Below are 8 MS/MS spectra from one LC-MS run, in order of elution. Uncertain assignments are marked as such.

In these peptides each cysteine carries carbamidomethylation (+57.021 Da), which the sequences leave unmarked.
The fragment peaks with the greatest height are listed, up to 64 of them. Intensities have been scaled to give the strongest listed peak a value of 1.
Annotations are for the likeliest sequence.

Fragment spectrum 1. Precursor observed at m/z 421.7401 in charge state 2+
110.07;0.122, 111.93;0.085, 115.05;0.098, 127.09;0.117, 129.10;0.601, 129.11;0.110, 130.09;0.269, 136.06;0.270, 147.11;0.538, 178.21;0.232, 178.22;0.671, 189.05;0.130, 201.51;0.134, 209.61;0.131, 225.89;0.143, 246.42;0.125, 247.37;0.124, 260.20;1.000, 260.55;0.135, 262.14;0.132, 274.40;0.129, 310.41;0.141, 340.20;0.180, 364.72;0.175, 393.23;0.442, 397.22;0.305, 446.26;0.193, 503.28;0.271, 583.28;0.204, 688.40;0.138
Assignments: 260.20 [y2+] | 129.10 [y1-H2O+] | 147.11 [y1+] | 393.23 [y6++] | 397.22 [b3+] | 130.09 [y1-NH3+] | 583.28 [b5+] | 446.26 [y4+] | 340.20 [internal PK[GG]] | 688.40 [y5+] | 127.09 [a2+]
Rank 1: GPK[GG]ADLK
Conf.: good
Alternatives: none in contention
Explained intensity: 54%
Bonds covered: 5 of 6
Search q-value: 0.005

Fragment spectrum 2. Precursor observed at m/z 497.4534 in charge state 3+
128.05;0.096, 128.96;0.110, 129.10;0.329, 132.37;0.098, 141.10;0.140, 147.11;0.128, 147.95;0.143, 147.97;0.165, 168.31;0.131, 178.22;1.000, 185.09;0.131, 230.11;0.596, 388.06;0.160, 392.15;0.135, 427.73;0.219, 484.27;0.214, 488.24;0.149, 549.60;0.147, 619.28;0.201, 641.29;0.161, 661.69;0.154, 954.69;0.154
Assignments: -
Rank 1: no reliable match

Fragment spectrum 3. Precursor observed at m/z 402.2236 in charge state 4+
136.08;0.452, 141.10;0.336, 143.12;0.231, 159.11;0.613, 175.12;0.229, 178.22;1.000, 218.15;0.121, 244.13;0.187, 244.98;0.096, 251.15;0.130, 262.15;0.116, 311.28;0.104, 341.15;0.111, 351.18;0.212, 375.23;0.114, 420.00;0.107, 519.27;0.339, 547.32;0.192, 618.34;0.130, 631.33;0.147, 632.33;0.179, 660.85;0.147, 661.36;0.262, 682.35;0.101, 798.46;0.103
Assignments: -
Rank 1: no reliable match

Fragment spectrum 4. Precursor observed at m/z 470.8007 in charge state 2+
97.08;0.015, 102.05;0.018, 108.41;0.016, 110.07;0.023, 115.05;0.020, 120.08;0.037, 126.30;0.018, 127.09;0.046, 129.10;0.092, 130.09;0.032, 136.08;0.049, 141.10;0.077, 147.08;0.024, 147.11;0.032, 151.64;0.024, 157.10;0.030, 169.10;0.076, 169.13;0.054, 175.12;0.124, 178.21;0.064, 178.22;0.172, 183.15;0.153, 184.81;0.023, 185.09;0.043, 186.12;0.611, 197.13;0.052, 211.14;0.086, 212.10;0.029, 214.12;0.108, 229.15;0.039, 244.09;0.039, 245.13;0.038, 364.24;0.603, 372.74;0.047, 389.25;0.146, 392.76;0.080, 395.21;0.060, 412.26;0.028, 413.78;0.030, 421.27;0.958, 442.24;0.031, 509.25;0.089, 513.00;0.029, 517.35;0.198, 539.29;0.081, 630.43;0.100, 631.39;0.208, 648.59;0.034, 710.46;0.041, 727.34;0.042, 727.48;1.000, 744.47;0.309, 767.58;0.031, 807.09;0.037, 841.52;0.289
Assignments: 727.48 [y6+] | 186.12 [a2+] | 364.24 [y6++] | 517.35 [y4+] | 183.15 [internal PL-CO] | 389.25 [y3+] | 175.12 [y1+] | 214.12 [b2+] | 630.43 [y5+] | 211.14 [internal PL] | 169.13 [internal VP-CO] | 197.13 [internal VP] | 710.46 [y6-NH3+] | 413.78 [y7++]
Rank 1: NVPLKTIR
Conf.: good
Alternatives: none in contention
Explained intensity: 49%
Bonds covered: 6 of 7
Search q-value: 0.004

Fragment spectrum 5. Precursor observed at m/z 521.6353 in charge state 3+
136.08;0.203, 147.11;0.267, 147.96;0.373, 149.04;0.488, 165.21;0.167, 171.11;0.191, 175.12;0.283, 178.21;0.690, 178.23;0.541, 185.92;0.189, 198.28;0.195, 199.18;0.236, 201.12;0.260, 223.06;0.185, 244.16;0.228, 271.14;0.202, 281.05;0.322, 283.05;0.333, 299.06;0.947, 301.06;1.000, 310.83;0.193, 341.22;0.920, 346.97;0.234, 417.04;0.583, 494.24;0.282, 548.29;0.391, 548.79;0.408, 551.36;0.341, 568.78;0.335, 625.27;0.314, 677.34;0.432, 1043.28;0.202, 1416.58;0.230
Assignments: -
Rank 1: no reliable match

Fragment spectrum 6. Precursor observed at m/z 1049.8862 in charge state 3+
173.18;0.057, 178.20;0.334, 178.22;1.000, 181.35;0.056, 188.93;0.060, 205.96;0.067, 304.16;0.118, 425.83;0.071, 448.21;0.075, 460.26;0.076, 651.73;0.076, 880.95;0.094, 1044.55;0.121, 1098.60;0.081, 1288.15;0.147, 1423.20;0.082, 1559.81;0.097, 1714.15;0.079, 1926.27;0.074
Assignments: -
Rank 1: unknown

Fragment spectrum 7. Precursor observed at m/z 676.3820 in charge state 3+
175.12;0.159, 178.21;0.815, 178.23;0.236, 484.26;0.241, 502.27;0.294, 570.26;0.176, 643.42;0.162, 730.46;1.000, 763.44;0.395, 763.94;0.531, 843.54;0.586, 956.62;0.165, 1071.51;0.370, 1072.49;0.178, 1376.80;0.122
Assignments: -
Rank 1: unknown

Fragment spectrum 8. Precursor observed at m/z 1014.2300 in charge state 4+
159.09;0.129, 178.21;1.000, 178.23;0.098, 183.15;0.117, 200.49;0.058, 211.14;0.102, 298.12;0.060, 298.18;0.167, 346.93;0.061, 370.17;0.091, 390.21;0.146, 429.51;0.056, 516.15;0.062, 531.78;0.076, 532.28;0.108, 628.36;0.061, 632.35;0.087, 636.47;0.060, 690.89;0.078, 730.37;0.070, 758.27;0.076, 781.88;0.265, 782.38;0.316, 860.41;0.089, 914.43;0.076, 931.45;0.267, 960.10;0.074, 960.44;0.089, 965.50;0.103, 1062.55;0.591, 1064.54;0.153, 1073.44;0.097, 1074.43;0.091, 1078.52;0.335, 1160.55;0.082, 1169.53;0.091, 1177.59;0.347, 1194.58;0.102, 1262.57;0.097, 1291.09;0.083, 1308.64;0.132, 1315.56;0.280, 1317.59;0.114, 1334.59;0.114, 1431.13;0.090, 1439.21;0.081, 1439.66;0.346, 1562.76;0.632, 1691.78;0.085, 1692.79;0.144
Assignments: -
Rank 1: no reliable match

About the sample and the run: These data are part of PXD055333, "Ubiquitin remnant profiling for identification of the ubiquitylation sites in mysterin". Sample organism: Homo sapiens. Protease for the digest: trypsin. Instrument used: Orbitrap Fusion Lumos. Fragmentation used: HCD.